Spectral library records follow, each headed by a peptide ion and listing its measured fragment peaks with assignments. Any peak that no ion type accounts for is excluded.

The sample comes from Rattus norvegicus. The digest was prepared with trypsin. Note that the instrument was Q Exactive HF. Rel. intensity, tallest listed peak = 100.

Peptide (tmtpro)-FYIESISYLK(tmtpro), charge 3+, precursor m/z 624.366
451.320: 100 = y1+
615.346: 58 = b2+
728.430: 50 = b3+
564.404: 47 = y2+
857.473: 45 = b4+
136.076: 42 = immonium Y
926.494: 34 = b5-H2O+
814.501: 31 = y4+
944.505: 30 = b5+
120.081: 26 = immonium F
1126.611: 19 = b7-H2O+
452.283: 15 = b1+
305.214: 12 = cleaved tag
727.469: 12 = y3+
223.108: 9 = SY-CO internal
173.128: 8 = SI-CO internal
201.123: 5 = SI internal
1144.620: 5 = b7+
700.436: 5 = a3+
183.113: 4 = SI-H2O internal
251.103: 3 = SY internal
Certainty: 99%